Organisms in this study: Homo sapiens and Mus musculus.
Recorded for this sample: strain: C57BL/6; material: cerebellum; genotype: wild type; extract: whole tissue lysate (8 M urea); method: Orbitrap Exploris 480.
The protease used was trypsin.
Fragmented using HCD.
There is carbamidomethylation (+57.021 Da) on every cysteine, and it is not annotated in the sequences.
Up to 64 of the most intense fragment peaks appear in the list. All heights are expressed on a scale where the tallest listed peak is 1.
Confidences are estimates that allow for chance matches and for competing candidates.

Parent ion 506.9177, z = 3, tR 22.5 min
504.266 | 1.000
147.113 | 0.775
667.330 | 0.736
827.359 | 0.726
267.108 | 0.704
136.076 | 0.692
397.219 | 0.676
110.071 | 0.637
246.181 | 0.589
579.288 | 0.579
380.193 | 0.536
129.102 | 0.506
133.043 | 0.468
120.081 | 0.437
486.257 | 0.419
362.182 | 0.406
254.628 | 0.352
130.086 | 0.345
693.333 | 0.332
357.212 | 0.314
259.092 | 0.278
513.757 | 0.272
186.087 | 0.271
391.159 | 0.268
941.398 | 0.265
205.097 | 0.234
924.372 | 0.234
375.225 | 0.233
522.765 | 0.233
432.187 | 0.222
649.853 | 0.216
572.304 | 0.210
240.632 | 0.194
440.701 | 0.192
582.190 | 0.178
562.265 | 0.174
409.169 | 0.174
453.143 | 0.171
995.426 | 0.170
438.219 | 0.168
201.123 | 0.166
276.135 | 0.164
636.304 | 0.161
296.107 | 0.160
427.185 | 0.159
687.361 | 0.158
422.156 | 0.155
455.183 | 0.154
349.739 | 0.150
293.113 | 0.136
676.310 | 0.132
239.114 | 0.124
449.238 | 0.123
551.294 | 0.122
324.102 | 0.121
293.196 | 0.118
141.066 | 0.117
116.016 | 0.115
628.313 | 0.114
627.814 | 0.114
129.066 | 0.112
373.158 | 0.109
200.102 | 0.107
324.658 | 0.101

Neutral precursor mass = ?
1517.731 Da, from (m/z − 1.00728) × 3.

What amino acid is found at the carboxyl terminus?
K, lysine.

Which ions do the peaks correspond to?
y1+ +K 147.113, y2+ +V 246.181, b2+ +HE 267.108, b3+ +L 380.193, b4++ +Q 254.628, b5+ +A 579.288, b6+ +N 693.333, b7++ +C 427.185, y1-H2O+ 129.102, y1-NH3+ 130.086, b3-H2O+ 362.182, b5-NH3+ 562.265, b6-NH3+ 676.310, a2+ 239.114, a5+ 551.294, int. EKV 357.212, int. CYE 453.143, imm(H) 110.071, imm(C(cam)) 133.043, imm(Y) 136.076

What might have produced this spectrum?
HELQANCYEKVK
ID confidence: confident
Alternatives: none